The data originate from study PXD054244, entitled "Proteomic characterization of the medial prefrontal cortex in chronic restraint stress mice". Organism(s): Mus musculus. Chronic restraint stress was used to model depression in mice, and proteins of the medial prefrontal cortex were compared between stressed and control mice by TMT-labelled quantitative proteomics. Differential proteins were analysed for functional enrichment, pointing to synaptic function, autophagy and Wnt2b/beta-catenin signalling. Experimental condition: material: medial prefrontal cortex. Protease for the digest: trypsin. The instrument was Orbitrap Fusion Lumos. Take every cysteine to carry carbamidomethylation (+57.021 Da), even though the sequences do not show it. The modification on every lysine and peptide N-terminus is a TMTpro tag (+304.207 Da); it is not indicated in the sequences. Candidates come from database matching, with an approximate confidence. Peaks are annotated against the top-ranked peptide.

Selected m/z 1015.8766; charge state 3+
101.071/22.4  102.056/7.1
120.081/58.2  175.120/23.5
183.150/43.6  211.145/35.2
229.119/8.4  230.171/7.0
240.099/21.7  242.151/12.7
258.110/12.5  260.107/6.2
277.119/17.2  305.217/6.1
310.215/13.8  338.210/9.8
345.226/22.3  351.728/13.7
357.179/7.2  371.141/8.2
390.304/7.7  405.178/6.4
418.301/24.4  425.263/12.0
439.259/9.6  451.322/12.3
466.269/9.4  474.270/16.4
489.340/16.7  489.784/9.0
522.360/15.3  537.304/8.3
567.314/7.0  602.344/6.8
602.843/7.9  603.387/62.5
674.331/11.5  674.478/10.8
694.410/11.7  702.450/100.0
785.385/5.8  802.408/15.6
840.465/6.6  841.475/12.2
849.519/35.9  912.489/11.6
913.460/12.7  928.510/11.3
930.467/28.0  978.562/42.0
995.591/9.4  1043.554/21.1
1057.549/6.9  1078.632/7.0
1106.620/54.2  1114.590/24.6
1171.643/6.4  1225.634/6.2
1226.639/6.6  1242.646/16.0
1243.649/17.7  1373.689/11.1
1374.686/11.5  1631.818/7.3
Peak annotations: 101.071 is imm(Q); 102.056 is imm(E); 120.081 is imm(F); 175.120 is y1; 183.150 is int PI-CO; 211.145 is int PI; 229.119 is int VE; 240.099 is int EQ-H2O; 242.151 is int IQ; 258.110 is int EQ; 260.107 is int QM; 277.119 is int FE; 305.217 is tag ion; 310.215 is int PIV; 345.226 is y3; 357.179 is int VEQ; 390.304 is a1; 405.178 is int FEQ; 418.301 is b1; 439.259 is int PIVE; 474.270 is y4; 489.340 is b2; 567.314 is int PIVEQ; 603.387 is b3; 702.450 is b4; 785.385 is y7-NH3; 802.408 is y7; 849.519 is b5; 913.460 is y16-NH3++; 930.467 is y8; 978.562 is b6; 1043.554 is y9; 1078.632 is a7; 1106.620 is b7; 1114.590 is y10; 1225.634 is y11-NH3; 1226.639 is y11-NH3 iso1; 1242.646 is y11; 1243.649 is y11 iso1; 1373.689 is y12; 1374.686 is y12 iso1
Rank 1: LANVFEQPIVEQMQAIQQAEEGLR
Probability correct: 0.99
Lower-ranked matches: none found
PTMs: only the fixed ones
Chemical formula: C127[13C]7H218N34[15N]2O42S
Error: +5.1 ppm
Explained intensity: 80%
From protein: Nesprin-1 (Syne1, Q6ZWR6)
Protein's organism: Mus musculus
Residues whose order the peaks leave open: P8-Q12, Q18-E20, G22-L23